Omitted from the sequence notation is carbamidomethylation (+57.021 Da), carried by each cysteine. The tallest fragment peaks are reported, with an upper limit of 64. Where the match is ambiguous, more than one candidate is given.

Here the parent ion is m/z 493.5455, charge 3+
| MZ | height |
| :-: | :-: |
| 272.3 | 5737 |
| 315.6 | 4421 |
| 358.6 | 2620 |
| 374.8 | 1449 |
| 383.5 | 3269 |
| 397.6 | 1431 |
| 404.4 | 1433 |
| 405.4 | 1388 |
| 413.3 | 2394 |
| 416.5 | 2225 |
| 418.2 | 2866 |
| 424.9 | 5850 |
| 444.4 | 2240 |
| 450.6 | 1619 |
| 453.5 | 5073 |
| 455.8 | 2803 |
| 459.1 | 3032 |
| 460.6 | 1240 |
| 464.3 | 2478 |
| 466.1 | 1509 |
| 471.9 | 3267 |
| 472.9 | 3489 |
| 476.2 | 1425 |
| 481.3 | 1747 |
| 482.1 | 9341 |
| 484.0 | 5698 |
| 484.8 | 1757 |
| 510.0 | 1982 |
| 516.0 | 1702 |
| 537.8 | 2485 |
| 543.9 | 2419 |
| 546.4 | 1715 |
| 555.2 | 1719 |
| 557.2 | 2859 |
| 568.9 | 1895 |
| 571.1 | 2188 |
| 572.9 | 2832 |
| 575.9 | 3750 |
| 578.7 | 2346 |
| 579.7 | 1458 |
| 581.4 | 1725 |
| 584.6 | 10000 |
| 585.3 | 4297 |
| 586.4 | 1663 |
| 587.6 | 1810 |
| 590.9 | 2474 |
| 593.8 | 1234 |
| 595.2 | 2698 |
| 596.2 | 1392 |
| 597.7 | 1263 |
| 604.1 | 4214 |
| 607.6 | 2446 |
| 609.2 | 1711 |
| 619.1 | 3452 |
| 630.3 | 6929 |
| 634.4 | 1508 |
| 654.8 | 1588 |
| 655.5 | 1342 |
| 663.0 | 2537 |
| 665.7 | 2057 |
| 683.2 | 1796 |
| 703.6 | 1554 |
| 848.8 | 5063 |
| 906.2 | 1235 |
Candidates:
  LGGM[+15.9949]SNSGEGGEDPR - very strong, 99%
Modifications: oxidation on M4 | Chemical formula: C56H91N19O26S | Intensity explained: 33% | Cleavages seen: 9 of 14 | Taxon: Trichococcus patagoniensis | Measured neutral mass: 1477.615 Da | Stretches of unproven order: G3-N6, G8-E9, P14-R15
Peaks accounted for: [(482.1, "b11^2+"), (630.3, "y6"), (424.9, "b9^2+"), (272.3, "y2"), (453.5, "b10^2+"), (315.6, "y6^2+"), (604.1, "b13^2+"), (575.9, "b6"), (572.9, "y5"), (663.0, "b7"), (683.2, "y14^2+"), (546.4, "b12^2+"), (516.0, "y4"), (654.8, "y13^2+"), (906.2, "b10")]

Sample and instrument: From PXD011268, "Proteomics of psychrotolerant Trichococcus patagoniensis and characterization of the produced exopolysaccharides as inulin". The sample comes from Trichococcus patagoniensis. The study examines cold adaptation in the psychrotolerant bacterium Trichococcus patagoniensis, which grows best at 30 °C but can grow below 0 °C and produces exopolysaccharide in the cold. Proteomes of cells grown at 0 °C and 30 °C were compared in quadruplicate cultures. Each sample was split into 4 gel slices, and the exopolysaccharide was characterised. enzyme=trypsin. The spectra come from LTQ Orbitrap, and fragmentation was by CID. MS2 resolution: low (0.5 m/z tolerance).